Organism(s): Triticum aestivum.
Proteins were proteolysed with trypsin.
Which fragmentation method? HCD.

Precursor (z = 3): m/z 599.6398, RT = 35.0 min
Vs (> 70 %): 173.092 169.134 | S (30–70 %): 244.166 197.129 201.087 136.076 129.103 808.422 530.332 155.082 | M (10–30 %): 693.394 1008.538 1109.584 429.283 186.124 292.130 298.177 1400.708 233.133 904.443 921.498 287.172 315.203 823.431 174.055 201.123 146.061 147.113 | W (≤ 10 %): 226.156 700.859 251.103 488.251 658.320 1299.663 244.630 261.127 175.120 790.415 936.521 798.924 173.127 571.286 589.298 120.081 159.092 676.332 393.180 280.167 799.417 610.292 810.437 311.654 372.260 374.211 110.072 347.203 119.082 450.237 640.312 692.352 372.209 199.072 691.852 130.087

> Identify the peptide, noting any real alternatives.
AEPVTW(+3.99)TSLDYTGKPK
Posterior probability: 90%

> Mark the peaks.
129.10: y1-H2O, 130.09: y1-NH3, 136.08: imm(Y), 147.11: y1, 159.09: imm(W), 169.13: internal-PV-CO, 173.09: a2, 173.13: internal-VT-CO, 186.12: internal-GK, 197.13: internal-PV, 201.09: b2, 201.12: internal-VT, 226.16: y2-H2O, 244.17: y2, 280.17: internal-PVT-H2O, 287.17: internal-TGK, 292.13: internal-TW(+3.99), 298.18: internal-PVT, 347.20: y6(2+), 372.26: y3, 393.18: internal-TW(+3.99)T, 429.28: y4, 450.24: internal-YTGK, 488.25: internal-PVTW(+3.99), 530.33: y5, 589.30: internal-PVTW(+3.99)T, 676.33: internal-PVTW(+3.99)TS, 691.85: y12-H2O(2+), 692.35: y12-NH3(2+), 693.39: y6, 700.86: y12(2+), 790.42: y7-H2O, 798.92: y14(2+), 808.42: y7, 921.50: y8, 1008.54: y9, 1109.58: y10, 1299.66: y11, 1400.71: y12

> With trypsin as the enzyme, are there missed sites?
Zero missed sites.